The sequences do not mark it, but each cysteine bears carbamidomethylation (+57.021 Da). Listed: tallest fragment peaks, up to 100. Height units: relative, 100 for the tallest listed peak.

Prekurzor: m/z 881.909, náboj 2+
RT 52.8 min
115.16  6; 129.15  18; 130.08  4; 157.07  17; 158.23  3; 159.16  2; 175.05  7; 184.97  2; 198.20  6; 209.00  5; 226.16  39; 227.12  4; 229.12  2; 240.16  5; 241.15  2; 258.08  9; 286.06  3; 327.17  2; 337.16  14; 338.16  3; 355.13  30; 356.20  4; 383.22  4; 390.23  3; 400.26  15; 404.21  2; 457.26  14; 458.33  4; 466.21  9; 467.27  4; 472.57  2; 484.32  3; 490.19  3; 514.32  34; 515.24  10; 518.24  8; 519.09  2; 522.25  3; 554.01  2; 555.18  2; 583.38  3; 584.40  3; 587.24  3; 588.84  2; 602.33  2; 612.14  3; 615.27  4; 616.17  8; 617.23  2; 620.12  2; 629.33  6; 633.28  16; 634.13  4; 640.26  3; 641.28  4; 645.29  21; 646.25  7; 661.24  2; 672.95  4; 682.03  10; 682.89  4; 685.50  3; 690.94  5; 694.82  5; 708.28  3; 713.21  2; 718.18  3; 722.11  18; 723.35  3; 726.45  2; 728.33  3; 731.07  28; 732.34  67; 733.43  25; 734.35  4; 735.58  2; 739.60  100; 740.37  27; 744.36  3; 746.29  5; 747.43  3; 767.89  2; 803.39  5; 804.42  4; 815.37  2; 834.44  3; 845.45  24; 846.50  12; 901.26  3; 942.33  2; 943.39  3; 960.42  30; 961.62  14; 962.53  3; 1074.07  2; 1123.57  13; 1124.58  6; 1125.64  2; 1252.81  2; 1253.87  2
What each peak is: y1 = 175.05, y3 = 400.26, y4 = 457.26, y5 = 514.32, y6 = 645.29, y7 = 732.34, y8 = 845.45, y9 = 960.42, y10 = 1123.57, y13(2+) = 739.60, b2 = 157.07, b6 = 640.26, b7 = 803.39, y9-NH3 = 943.39, y12-H2O(2+) = 682.03, b8-NH3 = 901.26, a2 = 129.15, a3 = 258.08, a4 = 355.13, y4 isotope = 458.33, y5 isotope = 515.24, y6 isotope = 646.25, y7 isotope = 733.43, y8 isotope = 846.50, y10 isotope = 1124.58
Call: GVEPQEYDISMGGPQR (prob. 99%)
Modified residues: none | Elemental formula: C74H115N21O27S | Matched intensity: 56% | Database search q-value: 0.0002 | From protein: Glutaredoxin (grxC, A0ABU5LQ05) | Stretches of unproven order: G1-V2, P4-E6, P14-Q15

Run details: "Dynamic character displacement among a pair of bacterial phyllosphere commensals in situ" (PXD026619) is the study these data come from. Organisms in this study: Rhizobium sp. Leaf68 and Sphingomonas sp. Leaf257. Digestion was done with trypsin. MS2 spectra: HCD, acquired on Orbitrap Fusion. Expect fragment mass errors of up to 0.5 m/z.